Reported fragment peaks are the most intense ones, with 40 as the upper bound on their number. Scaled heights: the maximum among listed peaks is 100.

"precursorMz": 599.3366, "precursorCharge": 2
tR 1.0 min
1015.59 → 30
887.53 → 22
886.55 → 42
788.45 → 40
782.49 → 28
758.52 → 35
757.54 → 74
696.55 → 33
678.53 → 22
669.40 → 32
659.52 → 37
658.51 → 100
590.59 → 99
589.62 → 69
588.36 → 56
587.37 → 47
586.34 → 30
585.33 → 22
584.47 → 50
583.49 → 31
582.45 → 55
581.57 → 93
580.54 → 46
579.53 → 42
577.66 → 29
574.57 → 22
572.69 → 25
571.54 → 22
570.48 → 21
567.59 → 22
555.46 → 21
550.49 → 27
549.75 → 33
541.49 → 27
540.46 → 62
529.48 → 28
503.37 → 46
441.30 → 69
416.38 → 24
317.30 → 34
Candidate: [Delta:H(2)C(2)]-VGEEVEIVGIK
Posterior probability: 70%
Fragment annotation:
317.30 y3
416.38 y4
441.30 b4
529.48 y5
540.46 b5
541.49 b5 M+1
590.59 parent-18^2+
658.51 y6
659.52 y6 M+1
669.40 b6
757.54 y7
758.52 y7 M+1
782.49 b7
886.55 y8
887.53 y8 M+1
1015.59 y9

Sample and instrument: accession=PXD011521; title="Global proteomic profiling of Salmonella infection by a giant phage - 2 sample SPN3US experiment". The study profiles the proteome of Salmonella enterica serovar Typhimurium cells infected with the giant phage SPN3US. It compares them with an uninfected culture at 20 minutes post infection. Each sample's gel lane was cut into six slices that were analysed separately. The peptides come from proteins digested with trypsin. Instrument used: LTQ Orbitrap Velos. The fragment scans are low resolution (about ±0.5 m/z).